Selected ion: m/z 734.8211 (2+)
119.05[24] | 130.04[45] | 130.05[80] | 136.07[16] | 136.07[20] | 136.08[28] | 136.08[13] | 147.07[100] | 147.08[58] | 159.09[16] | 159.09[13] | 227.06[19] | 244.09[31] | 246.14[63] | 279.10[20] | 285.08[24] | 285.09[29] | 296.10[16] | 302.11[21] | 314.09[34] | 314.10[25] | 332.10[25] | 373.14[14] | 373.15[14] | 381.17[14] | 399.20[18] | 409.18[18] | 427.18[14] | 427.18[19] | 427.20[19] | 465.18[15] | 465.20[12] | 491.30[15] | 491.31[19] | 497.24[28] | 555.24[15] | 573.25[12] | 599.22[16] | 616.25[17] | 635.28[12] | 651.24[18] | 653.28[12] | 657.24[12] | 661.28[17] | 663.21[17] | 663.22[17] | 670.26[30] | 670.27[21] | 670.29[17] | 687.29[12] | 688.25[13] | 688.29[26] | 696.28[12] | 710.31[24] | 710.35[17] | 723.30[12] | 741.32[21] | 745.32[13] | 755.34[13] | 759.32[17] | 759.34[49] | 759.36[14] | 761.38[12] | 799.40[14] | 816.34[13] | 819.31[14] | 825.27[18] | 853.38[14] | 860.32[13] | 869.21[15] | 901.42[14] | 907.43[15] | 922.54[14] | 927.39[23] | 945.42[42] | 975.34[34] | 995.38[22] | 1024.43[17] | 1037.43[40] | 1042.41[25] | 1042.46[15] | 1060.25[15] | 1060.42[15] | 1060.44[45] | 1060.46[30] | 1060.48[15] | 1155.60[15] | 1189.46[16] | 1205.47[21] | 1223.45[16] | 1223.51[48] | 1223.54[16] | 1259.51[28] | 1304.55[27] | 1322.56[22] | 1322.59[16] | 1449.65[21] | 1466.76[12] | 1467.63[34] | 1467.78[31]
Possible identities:
#1 EDSLQDAWDYVQ (99%)
Elemental formula: C64H89N15O25; Calculated mass: 1467.6154 Da; Share of listed intensity explained: 34%; Source protein: CD82 antigen (CD82, P27701); Organism: Homo sapiens
Identified fragments: 147.07 -> y1 +Q, 246.14 -> y2 +V, 710.31 -> y5 +WDY, 1024.43 -> y8 +QDA, 332.10 -> b3 +EDS, 573.25 -> b5 +LQ, 688.29 -> b6 +D, 759.32 -> b7 +A, 945.42 -> b8 +W, 1060.42 -> b9 +D, 1223.51 -> b10 +Y, 1322.56 -> b11 +V, 130.05 -> y1-NH3, 227.06 -> b2-H2O, 314.10 -> b3-H2O, 427.18 -> b4-H2O, 555.24 -> b5-H2O, 670.26 -> b6-H2O, 741.32 -> b7-H2O, 927.39 -> b8-H2O, 1042.41 -> b9-H2O, 1205.47 -> b10-H2O, 1304.55 -> b11-H2O, 373.15 -> internal-DAW, 465.18 -> internal-WDY, 159.09 -> Imm-W

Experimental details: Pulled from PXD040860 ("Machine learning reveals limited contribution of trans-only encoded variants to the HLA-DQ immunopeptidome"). Sample: Homo sapiens. The sample: run type: fraction series; strain: IHW09063; material: HLA-homozygous B lymphoblastoid cells; medium: RPMI with 15% fetal bovine serum and sodium pyruvate; extract: HLA-DQ-bound peptides (SPVL3 antibody affinity eluate); fraction: RP-HPLC fraction 23. Enzyme: none (no digestion step). Instrument of acquisition: TripleTOF 5600.